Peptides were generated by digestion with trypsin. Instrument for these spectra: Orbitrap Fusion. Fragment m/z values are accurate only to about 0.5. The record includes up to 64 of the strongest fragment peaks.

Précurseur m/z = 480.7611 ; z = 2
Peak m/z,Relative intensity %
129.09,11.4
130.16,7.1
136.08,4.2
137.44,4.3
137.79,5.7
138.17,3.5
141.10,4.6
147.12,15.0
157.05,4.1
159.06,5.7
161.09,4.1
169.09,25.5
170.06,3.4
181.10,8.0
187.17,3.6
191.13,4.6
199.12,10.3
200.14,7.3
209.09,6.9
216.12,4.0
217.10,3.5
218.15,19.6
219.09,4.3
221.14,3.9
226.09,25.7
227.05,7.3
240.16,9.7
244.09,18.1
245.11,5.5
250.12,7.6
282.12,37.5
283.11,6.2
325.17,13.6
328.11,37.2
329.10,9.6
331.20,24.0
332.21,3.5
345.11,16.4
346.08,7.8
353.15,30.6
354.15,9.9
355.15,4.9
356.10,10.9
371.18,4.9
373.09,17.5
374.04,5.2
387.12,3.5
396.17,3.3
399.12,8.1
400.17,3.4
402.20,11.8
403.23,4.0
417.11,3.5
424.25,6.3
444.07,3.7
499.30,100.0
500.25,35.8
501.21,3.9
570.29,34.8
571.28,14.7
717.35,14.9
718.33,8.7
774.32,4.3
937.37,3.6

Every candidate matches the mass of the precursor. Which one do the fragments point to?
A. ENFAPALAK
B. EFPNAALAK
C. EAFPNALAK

Answer A: ENFAPALAK. The counts of b and y ions that match are 9 for A, 5 for B and 4 for C.

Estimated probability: 0.99
Fragment assignments:
mz,ion
129.09,y1-H2O
147.12,y1
216.12,a2
218.15,y2
226.09,b2-H2O
244.09,b2
250.12,y5²⁺
331.20,y3
373.09,b3-H2O
402.20,y4
403.23,y4+i
444.07,b4-H2O
499.30,y5
500.25,y5+i
570.29,y6
571.28,y6+i
717.35,y7
718.33,y7+i